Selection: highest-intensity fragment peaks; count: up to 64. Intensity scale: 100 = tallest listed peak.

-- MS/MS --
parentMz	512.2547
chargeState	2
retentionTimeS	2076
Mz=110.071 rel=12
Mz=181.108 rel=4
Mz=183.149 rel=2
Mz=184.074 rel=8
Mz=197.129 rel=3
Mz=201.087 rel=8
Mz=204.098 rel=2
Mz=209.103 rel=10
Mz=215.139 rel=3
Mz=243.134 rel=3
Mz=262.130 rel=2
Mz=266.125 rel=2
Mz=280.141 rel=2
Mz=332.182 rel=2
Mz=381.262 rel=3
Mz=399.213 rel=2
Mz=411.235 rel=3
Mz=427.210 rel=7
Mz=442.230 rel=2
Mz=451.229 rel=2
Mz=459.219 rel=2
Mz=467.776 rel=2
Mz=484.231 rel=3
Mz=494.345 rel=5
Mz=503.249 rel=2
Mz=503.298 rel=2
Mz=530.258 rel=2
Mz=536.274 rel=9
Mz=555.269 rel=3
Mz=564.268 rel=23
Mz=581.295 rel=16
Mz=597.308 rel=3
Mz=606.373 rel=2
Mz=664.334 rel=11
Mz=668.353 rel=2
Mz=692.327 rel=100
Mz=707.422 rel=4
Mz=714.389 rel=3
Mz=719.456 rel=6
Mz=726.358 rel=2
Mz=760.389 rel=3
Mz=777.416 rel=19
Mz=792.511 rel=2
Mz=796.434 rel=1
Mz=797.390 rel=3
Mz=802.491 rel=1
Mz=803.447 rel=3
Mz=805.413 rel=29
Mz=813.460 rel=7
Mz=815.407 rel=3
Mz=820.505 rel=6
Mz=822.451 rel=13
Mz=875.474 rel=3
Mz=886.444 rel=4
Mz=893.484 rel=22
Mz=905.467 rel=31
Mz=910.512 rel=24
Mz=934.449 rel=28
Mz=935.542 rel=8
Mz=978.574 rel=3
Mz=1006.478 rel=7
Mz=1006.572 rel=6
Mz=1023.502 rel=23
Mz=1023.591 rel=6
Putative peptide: HAAFHQIEA
Match confidence: 99%
Calculated monoisotopic mass: 1022.4934 Da
Matched intensity: 59%
Taxon: Homo sapiens
Precursor neutral mass: 1022.495 Da
Residues the ladder does not order: none
Peaks accounted for:
692.327 → b6
805.413 → b7
934.449 → b8
564.268 → b5
1023.502 → parent
777.416 → a7
110.071 → immonium H
664.334 → a6
209.103 → b2
536.274 → a5
201.087 → y2-H2O
427.210 → b4
886.444 → y8
181.108 → a2
815.407 → y7
243.134 → internal IE
484.231 → internal AFHQ
797.390 → y7-H2O
215.139 → internal IE-CO
503.249 → parent-H2O^2
459.219 → b8-NH3^2
262.130 → b3-H2O
399.213 → a4
266.125 → internal HQ
726.358 → y6-H2O
280.141 → b3
442.230 → y4-H2O
332.182 → y3

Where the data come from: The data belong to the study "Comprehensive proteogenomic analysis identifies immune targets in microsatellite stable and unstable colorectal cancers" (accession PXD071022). The sample under study is from Homo sapiens. Sample conditions: material: primary tumor tissue (colon); clinical group: colorectal adenocarcinoma; extract: HLA class I peptides (W6/32 immunoprecipitation). Keep in mind that nobody digested this sample with a protease before measuring it. Instrument used: Orbitrap Ascend.